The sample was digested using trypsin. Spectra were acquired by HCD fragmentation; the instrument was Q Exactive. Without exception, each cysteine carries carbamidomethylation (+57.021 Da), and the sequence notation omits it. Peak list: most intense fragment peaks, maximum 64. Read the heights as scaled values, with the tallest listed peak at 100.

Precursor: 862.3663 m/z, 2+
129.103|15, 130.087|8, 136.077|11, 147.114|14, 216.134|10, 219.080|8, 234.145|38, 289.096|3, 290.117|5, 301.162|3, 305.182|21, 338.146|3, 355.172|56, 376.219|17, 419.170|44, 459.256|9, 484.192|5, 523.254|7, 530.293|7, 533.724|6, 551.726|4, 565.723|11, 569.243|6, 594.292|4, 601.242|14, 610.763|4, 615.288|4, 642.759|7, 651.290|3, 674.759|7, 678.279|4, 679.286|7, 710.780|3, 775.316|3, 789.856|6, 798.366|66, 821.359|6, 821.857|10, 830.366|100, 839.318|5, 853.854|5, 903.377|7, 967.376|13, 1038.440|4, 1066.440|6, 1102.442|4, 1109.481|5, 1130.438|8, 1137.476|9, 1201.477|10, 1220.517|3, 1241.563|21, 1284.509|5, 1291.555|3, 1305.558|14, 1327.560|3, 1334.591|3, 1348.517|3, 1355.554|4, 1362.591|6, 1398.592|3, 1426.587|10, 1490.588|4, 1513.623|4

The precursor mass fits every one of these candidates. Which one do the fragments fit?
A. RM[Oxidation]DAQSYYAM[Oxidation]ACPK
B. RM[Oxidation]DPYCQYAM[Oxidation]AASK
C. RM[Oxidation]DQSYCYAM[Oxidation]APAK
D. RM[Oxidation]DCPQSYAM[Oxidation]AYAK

B, i.e. RM[Oxidation]DPYCQYAM[Oxidation]AASK.

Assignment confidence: 0.99
Interpreted peaks:
ion	m/z
y1-H2O+	129.103
y1-NH3+	130.087
Imm-Y	136.077
y1+	147.114
y2-H2O+	216.134
y2+	234.145
int AM[Oxidation]A	290.117
y3+	305.182
b3-CH4SO+	355.172
y4+	376.219
b3+	419.170
y5-CH4SO+	459.256
b7++	484.192
y5+	523.254
y6-CH4SO+	530.293
b8++	565.723
y6+	594.292
b9++	601.242
b5-CH4SO+	615.288
a5+	651.290
b10++	674.759
b5+	679.286
y13-H2O++	775.316
precursor-CH4SO++	830.366
b6+	839.318
precursor-NH3++	853.854
b7-CH4SO+	903.377
b7+	967.376
b8-CH4SO+	1066.440
a8+	1102.442
b8+	1130.438
b9-CH4SO+	1137.476
b9+	1201.477
y11-CH4SO+	1241.563
b10-CH4SO+	1284.509
y11+	1305.558
b10+	1348.517
b11-CH4SO+	1355.554
b12-CH4SO+	1426.587
b12+	1490.588
b13-CH4SO+	1513.623